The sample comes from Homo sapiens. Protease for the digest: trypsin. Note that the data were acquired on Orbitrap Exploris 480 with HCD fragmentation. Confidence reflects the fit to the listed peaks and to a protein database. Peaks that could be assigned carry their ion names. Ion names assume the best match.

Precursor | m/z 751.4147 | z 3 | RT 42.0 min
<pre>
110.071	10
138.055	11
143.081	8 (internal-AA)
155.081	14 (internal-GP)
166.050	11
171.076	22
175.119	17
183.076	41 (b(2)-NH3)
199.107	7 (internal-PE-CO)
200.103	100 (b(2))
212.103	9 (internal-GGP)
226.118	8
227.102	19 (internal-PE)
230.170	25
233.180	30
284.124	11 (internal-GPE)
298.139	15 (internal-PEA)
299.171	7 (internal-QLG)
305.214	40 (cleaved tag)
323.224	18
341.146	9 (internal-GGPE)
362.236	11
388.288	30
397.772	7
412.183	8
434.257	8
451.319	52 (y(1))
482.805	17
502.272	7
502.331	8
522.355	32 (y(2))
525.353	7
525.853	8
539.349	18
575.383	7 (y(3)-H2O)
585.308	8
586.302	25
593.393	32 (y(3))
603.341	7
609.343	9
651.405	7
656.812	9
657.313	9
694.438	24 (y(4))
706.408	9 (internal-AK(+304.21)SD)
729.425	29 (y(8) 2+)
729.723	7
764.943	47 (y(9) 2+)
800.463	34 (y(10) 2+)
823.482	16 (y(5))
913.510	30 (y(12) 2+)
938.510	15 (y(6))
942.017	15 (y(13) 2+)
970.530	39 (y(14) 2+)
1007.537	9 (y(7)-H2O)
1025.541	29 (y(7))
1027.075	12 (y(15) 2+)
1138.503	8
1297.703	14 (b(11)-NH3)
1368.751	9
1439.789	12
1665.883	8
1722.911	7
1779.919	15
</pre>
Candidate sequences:
- AQLGGPEAAK(+304.21)SDETAAK(+304.21) 99%
Molecular formula: C84[13C]14H164N22[15N]4O33; Theoretical neutral mass: 2251.2305 Da; Intensity explained: 63%; Protein's organism: Homo sapiens